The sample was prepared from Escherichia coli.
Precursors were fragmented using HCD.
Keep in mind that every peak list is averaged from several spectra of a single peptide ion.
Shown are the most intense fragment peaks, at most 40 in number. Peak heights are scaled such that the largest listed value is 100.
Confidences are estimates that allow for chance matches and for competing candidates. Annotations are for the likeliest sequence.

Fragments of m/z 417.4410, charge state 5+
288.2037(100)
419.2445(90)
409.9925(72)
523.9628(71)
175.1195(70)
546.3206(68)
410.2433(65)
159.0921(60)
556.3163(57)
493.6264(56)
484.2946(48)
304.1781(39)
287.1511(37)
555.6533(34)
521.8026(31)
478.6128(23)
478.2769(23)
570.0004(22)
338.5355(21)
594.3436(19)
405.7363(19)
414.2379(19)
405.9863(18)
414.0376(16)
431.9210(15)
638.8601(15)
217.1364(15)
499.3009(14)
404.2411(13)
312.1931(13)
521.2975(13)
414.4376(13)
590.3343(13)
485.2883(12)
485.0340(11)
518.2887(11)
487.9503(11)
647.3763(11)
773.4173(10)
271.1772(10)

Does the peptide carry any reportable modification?
The answer is no.

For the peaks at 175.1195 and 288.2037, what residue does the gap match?
The gap comes to 113.0842. The residue that fits is leucine or isoleucine (L/I), residue mass 113.0841.

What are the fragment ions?
mz,ion
288.2037,y2
419.2445,y3
523.9628,y12^3+
175.1195,y1
159.0921,imm W
556.3163,y13^3+
493.6264,b12^3+
304.1781,b2
287.1511,b2-NH3
555.6533,b13^3+
521.8026,y8^2+
478.6128,y11^3+ 13C
478.2769,y11^3+
414.2379,p-NH3^5+ 13C
414.0376,p-NH3^5+
638.8601,y10^2+
404.2411,b6^2+
521.2975,b8^2+
414.4376,p-NH3^5+ 13C2
590.3343,y9^2+
647.3763,b10-NH3^2+
773.4173,y6
271.1772,y2-NH3

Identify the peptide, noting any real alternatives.
FRLPHRPHLRPAWMIR
Confidence: 0.99

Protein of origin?
Aerobic glycerol-3-phosphate dehydrogenase (glpD, P13035), residues 87 to 102.

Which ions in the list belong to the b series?
b2, b6, b8, b12 and b13.

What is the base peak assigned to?
The ion at m/z 288.2037 is y2, corresponding to the last 2 residues (IR), charge 1+.